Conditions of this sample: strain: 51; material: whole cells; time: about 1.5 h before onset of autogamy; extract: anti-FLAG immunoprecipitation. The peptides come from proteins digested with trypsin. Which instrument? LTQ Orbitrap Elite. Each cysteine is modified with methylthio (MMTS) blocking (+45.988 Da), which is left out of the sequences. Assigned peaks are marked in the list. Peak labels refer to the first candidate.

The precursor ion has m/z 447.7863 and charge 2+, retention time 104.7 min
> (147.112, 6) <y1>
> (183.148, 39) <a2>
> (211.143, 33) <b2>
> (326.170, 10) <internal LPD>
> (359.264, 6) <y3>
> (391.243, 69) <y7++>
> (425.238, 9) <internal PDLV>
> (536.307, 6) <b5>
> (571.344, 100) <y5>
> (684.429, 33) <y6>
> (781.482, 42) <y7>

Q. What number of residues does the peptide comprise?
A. 8 residues long.

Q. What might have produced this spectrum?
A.
1. LPLPDLVK, 99%

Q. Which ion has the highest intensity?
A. The ion observed at m/z 571.344 is y5. It represents the last 5 residues (PDLVK), charge 1+.

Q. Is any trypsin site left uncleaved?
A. Missed cleavages: none.